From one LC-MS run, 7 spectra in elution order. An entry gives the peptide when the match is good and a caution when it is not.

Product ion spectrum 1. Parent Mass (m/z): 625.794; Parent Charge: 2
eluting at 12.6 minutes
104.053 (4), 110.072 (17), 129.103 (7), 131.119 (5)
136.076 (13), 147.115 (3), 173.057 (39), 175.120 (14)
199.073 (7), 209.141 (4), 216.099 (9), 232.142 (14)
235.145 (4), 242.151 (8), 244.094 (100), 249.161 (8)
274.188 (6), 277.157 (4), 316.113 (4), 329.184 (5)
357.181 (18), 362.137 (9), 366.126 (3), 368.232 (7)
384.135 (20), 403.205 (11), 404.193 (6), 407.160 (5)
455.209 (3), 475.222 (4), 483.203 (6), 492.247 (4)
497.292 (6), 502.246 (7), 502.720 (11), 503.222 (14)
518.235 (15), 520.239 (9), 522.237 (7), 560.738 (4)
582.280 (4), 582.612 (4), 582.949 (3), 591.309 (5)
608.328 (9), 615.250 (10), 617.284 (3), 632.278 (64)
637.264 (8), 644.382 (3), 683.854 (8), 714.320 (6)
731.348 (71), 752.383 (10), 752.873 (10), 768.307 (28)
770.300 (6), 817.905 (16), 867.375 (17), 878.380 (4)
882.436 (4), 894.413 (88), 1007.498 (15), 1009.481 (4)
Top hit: DGALYVNNGN[Deamidated]GR
Est. probability: 0.65
Other contenders: DGALYVNN[Deamidated]GNGR - 0.30
Species: Acididesulfobacillus acetoxydans
Explained peaks under the best match: b3 = 244.094; y8 = 894.413; y7 = 731.348; y6 = 632.278; b2 = 173.057; b4 = 357.181; y9 = 1007.498; y5 = 518.235; y2 = 232.142; y1 = 175.120; imm. Y = 136.076; y6-17 = 615.250; a3 = 216.099; b5 = 520.239; internal-GAL = 242.151; internal-LY-28 = 249.161; y7-17 = 714.320; y4 = 404.193; a4 = 329.184; a5 = 492.247; internal-LY = 277.157; precursor-17(2+) = 617.284

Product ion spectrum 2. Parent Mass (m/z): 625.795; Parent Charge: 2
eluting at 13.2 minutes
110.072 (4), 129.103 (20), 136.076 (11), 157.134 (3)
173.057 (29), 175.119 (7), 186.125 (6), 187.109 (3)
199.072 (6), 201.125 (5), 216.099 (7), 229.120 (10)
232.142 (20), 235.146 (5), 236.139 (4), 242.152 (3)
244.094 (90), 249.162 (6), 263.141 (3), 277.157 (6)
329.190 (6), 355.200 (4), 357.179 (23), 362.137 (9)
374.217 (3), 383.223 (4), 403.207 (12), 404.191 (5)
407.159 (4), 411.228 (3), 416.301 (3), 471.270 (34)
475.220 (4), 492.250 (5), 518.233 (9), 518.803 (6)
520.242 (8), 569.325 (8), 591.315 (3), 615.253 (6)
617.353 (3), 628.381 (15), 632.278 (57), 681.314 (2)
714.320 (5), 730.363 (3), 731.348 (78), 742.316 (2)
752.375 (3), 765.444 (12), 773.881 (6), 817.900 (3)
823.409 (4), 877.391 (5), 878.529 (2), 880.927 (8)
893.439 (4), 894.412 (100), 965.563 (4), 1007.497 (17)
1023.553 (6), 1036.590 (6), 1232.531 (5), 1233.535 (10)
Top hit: DGALYVNN[Deamidated]GNGR
Est. probability: 0.60
Other contenders: DGALYVNNGN[Deamidated]GR - 0.40
Species: Acididesulfobacillus acetoxydans
Explained peaks under the best match: y8 = 894.412; b3 = 244.094; y7 = 731.348; y6 = 632.278; b2 = 173.057; b4 = 357.179; y2 = 232.142; y9 = 1007.497; y4 = 403.207; imm. Y = 136.076; y5 = 518.233; b5 = 520.242; a3 = 216.099; y1 = 175.119; internal-LY-28 = 249.162; y6-17 = 615.253; internal-LY = 277.157; y8-17 = 877.391; internal-YV-28 = 235.146; a5 = 492.250; y7-17 = 714.320; internal-GAL = 242.152; internal-YV = 263.141

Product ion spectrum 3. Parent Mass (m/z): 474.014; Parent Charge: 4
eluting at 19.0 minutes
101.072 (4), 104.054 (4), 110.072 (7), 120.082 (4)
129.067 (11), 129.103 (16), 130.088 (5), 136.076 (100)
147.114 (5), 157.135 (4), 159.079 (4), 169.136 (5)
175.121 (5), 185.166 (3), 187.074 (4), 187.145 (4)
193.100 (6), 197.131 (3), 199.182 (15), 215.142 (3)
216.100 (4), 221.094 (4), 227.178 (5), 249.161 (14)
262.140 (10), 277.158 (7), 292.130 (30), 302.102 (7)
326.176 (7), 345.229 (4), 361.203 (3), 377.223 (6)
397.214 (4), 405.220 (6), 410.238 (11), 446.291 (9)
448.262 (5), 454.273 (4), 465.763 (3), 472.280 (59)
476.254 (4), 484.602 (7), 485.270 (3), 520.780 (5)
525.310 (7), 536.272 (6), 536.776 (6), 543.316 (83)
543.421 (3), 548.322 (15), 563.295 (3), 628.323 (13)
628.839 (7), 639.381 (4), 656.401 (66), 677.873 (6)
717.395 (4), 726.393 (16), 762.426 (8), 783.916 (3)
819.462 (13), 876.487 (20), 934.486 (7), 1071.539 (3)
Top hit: LLTNPVALHGDEKGW[Oxidation]VK
Est. probability: 0.40
Explained peaks: y1-18 = 129.103; y13(2+) = 726.393; a2 = 199.182; y11(2+) = 628.323; y6 = 762.426; y13(3+) = 484.602; imm. H = 110.072; y8 = 934.486; y9(2+) iso1 = 536.776; y12(2+) = 677.873; y9(2+) = 536.272; b2 = 227.178; y1 = 147.114; y3 = 448.262; y1-17 = 130.088; y13-18(2+) = 717.395; y9 = 1071.539

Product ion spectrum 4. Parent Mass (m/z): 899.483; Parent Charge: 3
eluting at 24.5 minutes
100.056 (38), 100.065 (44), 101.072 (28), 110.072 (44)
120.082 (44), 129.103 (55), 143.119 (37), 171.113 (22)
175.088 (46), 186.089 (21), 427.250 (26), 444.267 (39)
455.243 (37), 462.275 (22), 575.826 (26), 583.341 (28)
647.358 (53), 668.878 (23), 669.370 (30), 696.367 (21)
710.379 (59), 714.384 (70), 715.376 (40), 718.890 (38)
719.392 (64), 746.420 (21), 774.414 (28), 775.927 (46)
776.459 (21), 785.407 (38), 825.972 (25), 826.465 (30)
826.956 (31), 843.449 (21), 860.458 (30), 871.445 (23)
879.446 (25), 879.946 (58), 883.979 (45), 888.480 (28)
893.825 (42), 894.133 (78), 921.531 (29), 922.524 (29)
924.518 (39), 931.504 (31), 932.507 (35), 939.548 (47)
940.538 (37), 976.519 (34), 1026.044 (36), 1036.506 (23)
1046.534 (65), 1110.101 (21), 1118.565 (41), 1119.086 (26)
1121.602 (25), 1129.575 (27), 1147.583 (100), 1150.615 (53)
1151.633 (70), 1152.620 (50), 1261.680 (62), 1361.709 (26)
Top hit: GIFHKDKLPNGQTLTDANVGQW[Oxidation]IK
Est. probability: 0.75
Explained peaks: y10 = 1147.583; y9 = 1046.534; b13(2+) iso1 = 719.392; b13-17(2+) = 710.379; y1-18 = 129.103; y5 = 647.358; b8 = 939.548; imm. F = 120.082; imm. H = 110.072; y3-18 = 444.267; b13(2+) = 718.890; a2 = 143.119; b4 = 455.243; y8 iso1 = 932.507; y8 = 931.504; b7 = 826.465; y7 = 860.458; b8-18 = 921.531; b8-17 = 922.524; imm. Q = 101.072; b5 = 583.341; y10-18 = 1129.575; y12 = 1361.709; b10(2+) = 575.826; a4 = 427.250; y16(2+) = 879.446; y20(2+) = 1121.602; b2 = 171.113; y3 = 462.275; y7-17 = 843.449; y6 = 746.420

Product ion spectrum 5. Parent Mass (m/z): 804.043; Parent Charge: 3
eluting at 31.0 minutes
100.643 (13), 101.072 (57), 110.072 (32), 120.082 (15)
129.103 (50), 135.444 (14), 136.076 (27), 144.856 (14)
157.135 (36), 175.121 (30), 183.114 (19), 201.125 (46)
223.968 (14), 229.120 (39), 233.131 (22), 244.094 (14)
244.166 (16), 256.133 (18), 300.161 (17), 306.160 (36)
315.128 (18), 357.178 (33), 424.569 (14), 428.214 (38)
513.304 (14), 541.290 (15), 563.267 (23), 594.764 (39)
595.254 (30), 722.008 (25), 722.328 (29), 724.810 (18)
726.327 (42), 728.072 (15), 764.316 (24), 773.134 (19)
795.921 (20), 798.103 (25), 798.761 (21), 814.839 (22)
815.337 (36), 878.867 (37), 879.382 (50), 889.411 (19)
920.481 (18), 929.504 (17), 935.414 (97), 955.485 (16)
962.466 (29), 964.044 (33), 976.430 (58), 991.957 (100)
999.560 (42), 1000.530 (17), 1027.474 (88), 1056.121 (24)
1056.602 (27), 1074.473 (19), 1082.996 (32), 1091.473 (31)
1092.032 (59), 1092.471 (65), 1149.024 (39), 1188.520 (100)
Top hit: unassigned

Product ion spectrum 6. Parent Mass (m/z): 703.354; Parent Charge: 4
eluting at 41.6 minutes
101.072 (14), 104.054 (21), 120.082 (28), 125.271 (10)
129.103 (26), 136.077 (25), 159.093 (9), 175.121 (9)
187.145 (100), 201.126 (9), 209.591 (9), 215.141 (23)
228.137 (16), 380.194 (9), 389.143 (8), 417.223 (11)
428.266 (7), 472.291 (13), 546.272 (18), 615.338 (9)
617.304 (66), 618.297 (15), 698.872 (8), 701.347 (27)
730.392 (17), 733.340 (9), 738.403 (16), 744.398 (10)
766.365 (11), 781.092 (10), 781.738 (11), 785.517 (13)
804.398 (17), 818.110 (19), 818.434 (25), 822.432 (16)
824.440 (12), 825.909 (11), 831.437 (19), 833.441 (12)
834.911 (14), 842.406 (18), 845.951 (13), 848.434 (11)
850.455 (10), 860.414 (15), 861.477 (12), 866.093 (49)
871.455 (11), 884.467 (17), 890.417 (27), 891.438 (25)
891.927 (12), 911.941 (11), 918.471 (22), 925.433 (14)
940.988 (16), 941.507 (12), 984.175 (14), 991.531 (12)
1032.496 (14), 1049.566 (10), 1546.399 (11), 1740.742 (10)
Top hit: TLADISKDLGEAMPGLEISTIAENQR plus a potassium ion in place of a proton (+37.956 Da), site not determined
Est. probability: 0.40
Explained peaks: a2 = 187.145; y5 = 617.304; y24(3+) = 866.093; b17(2+) = 890.417; b2 = 215.141; y8 = 918.471; imm. M = 104.054; y7 = 831.437; y23(3+) = 842.406; y4 = 546.272; y6 = 730.392; b12-17(2+) = 618.297; b20-17(2+) = 1032.496; imm. Q = 101.072; y3 = 417.223; b16(2+) = 825.909; y1 = 175.121

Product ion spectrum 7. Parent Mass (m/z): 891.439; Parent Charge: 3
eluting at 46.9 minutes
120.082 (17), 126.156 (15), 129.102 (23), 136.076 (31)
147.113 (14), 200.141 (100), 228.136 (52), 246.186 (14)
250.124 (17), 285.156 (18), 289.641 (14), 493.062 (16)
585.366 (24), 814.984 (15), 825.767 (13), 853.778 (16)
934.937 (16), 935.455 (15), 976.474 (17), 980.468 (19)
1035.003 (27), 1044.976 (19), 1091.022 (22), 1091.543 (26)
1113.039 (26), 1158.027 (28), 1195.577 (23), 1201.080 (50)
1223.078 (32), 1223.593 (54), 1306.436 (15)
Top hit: NIGYGVVTPQLEEMFLEEPELVK with a calcium ion in place of two protons (+37.947 Da); the site is not settled
Est. probability: 0.40
Explained peaks: a2 = 200.141; b2 = 228.136; y21(2+) = 1223.078; imm. Y = 136.076; y17(2+) = 1035.003; y19(2+) = 1113.039; y5 = 585.366; y1-18 = 129.102; b3 = 285.156; imm. F = 120.082; y16-18(2+) = 976.474; y15(2+) = 934.937; y1 = 147.113

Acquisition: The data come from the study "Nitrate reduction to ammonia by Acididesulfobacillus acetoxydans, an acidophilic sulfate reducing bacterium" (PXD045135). Sample origin: Acididesulfobacillus acetoxydans. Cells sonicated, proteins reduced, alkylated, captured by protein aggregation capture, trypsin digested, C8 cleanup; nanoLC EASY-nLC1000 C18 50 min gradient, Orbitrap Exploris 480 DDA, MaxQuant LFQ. Experimental condition: strain: DSM 29876; material: cells; medium: anoxic basal medium with glycerol and yeast extract; time: mid-exponential phase; treatment: nitrate as electron acceptor (20 mM nitrate). Proteins were cut into peptides with trypsin. Note that the data were acquired on Orbitrap Exploris 480 with HCD fragmentation.